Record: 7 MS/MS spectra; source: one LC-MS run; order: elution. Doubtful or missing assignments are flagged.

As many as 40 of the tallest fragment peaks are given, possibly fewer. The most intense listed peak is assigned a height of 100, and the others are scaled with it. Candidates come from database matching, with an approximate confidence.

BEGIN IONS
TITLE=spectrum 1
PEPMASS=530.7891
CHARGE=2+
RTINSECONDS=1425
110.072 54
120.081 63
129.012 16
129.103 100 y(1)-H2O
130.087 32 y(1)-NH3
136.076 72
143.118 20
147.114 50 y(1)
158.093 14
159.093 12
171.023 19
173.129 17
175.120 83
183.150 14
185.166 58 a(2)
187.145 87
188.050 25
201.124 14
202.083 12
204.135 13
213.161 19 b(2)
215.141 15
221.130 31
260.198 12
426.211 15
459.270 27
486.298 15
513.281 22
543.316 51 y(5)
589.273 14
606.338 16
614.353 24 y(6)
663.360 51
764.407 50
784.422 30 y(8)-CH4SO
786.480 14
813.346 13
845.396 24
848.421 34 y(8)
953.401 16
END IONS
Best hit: VLSM(+15.99)APGLEK (prob. 0.90)
Bond coverage: 4 of 9

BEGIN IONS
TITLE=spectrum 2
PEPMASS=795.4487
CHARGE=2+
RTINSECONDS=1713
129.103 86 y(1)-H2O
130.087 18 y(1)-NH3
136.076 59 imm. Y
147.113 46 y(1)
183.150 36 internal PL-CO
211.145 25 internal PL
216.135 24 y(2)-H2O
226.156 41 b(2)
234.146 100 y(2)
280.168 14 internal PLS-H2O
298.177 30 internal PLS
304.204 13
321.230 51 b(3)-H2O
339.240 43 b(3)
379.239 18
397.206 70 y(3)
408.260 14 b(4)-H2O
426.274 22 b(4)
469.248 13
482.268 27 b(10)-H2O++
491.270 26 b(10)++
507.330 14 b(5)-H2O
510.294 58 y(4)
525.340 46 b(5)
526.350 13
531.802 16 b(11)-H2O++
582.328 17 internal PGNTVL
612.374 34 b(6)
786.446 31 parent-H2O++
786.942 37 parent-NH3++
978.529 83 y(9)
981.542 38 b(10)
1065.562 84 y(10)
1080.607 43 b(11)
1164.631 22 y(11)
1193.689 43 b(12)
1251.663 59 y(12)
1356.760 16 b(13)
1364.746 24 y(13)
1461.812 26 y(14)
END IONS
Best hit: KPLSVSPGNTVLYSK (prob. 0.99)
Bond coverage: 11 of 14

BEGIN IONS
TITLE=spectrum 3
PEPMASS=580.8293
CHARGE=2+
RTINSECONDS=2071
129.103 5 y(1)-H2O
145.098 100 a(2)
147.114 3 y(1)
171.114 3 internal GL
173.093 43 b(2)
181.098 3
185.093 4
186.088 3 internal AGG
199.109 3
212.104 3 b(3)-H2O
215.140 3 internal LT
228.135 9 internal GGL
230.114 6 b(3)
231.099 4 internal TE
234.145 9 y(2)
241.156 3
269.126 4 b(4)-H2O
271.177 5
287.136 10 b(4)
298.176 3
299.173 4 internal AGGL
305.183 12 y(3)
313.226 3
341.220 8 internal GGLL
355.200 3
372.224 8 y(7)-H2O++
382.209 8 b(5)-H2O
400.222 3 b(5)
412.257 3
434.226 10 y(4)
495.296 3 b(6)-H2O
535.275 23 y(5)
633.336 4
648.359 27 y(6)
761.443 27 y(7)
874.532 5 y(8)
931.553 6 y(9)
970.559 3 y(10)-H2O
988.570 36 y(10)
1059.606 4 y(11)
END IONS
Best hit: TAGGLLLTEASK (prob. 0.99)
Bond coverage: 11 of 11

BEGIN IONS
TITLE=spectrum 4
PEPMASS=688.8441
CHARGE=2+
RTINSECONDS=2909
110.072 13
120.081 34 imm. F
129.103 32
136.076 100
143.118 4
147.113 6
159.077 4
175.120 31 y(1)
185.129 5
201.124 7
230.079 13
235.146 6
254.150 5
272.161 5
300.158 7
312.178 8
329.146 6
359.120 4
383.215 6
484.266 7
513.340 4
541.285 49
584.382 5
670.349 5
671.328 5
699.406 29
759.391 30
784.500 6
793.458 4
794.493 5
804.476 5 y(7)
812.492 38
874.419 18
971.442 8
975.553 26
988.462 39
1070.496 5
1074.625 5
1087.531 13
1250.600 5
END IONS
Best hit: QEDAEAFLAQVR (prob. 0.60); RGGGGRTPSSSSGGR as its M+1 isotope (prob. 0.15)
Apparently also in the isolation window: KLASLADLYVNDAFGTAHR, 3+, precursor 688.03. Ions: 312.178 is y(2), 383.215 is y(3), 484.266 is y(4), 513.340 is b(5), 541.285 is y(5), 699.406 is b(7), 759.391 is y(7), 812.492 is b(8), 874.419 is y(8), 975.553 is b(9), 988.462 is y(9), 1074.625 is b(10), 1087.531 is y(10)

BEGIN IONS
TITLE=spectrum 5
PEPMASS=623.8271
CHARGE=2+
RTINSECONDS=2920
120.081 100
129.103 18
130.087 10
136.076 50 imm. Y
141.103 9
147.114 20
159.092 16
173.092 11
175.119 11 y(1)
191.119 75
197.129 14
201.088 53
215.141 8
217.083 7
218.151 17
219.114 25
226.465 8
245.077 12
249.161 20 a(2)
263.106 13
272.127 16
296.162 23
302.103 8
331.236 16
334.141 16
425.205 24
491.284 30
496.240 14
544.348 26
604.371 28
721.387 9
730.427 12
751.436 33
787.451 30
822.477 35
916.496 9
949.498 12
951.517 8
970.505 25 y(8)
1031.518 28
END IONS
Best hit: YLGYDVVYVR (prob. 0.60)

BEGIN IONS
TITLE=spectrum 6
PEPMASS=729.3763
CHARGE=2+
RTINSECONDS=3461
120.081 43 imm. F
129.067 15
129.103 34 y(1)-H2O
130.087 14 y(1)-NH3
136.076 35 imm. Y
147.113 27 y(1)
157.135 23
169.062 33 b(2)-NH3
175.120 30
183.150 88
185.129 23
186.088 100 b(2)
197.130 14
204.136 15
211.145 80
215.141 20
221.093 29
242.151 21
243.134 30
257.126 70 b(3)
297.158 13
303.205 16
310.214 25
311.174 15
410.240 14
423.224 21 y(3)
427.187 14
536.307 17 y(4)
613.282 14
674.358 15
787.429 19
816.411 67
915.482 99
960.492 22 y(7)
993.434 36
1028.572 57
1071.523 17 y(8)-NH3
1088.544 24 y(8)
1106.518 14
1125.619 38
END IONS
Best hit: GQALQFNYLFEK (prob. 0.99)
Bond coverage: 7 of 11

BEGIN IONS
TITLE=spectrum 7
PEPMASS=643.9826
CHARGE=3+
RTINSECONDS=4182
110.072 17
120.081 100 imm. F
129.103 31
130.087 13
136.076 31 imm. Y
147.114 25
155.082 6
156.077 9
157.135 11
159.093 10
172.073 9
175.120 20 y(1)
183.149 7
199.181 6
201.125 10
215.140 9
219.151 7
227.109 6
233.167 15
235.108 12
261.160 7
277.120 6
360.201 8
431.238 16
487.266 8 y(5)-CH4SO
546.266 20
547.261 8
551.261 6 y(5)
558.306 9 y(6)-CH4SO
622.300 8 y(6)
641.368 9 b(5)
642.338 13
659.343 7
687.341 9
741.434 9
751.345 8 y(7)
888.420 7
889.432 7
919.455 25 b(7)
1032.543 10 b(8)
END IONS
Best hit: ERELIYDLFEAATGM(+15.99)R (prob. 0.90)
Bond coverage: 7 of 15

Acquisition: The peptides result from digestion with trypsin. Tandem mass spectra were obtained by HCD.